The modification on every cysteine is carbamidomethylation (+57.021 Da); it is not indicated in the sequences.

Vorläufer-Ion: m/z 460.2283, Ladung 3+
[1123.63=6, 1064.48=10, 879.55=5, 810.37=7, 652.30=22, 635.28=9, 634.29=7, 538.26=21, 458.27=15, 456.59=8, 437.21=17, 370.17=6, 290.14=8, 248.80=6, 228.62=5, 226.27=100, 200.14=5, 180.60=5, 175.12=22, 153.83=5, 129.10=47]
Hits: {"KAPSGQGTNTFDR": 0.99}
Modified residues: none | Calculated monoisotopic mass: 1377.6637 Da | Mass error: -0.4 ppm | Intensity explained: 37% | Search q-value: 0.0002 | Taxon: Chlamydomonas reinhardtii | Measured neutral mass: 1377.663 Da | Residues the ladder does not order: K1-A2, P3-Q6, G7-T8
Assignments: 175.12 is y1, 652.30 is y5, 538.26 is y4, 437.21 is y3, 1064.48 is y10-18, 290.14 is y2, 634.29 is y5-18, 810.37 is y7, 370.17 is int(PSGQ), 200.14 is b2

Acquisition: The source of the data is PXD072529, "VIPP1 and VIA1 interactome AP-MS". The study's record names Synechocystis sp. PCC 6803 and Chlamydomonas reinhardtii. Recorded for this sample: extract: co-immunoprecipitation eluate, in-gel trypsin digest. Protease used: trypsin. The experiment used HCD for fragmentation.